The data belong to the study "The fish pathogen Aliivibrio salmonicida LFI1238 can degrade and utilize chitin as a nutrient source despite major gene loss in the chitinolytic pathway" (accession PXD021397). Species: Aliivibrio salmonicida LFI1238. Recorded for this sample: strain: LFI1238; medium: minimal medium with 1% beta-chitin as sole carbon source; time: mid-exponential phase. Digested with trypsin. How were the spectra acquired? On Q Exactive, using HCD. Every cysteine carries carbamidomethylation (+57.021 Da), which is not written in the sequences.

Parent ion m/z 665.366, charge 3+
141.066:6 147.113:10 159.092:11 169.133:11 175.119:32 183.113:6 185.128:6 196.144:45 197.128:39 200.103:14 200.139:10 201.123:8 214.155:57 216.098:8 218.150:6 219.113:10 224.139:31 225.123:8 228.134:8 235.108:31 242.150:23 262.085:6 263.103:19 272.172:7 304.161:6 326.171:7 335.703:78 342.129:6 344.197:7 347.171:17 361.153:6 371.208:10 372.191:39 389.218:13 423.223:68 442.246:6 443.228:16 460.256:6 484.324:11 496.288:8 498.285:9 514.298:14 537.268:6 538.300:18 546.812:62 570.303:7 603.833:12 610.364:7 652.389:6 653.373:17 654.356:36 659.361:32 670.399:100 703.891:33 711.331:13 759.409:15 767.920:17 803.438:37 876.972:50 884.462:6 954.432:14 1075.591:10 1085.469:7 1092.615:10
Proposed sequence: QLFAQVTNPPIDPIRER
P(correct): 98%
Modified residues: none; Chemical formula: C89H144N26O26; Intensity explained: 77%; Cleavages seen: 11 of 16; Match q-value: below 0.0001; From protein: Glutamate synthase [NADPH] large chain (gltB, B6EKZ4); Precursor neutral mass: 1993.076 Da; Residues whose order the peaks leave open: Q1-L2, P10-D12, P13-R15
Annotation: 175.119 y1, 304.161 y2, 670.399 y5, 335.703 y5^2+, 498.285 y8^2+, 1092.615 y9, 546.812 y9^2+, 603.833 y10^2+, 654.356 y11^2+, 703.891 y12^2+, 767.920 y13^2+, 803.438 y14^2+, 876.972 y15^2+, 242.150 b2, 389.218 b3, 460.256 b4, 652.389 y5-H2O, 653.373 y5-NH3, 1075.591 y9-NH3, 538.300 y9-NH3^2+, 759.409 y13-NH3^2+, 224.139 b2-H2O, 225.123 b2-NH3, 371.208 b3-H2O, 372.191 b3-NH3, 442.246 b4-H2O, 443.228 b4-NH3, 570.303 b5-H2O, 884.462 b8-H2O, 214.155 a2, 659.361 precursor-H2O^3+, 183.113 internal VT-H2O, 200.103 internal AQ, 200.139 internal QV-CO, 201.123 internal VT, 216.098 internal TN, 219.113 internal FA, 228.134 internal QV, 326.171 internal PID, 347.171 internal FAQ, 423.223 internal PPID, 496.288 internal PIRE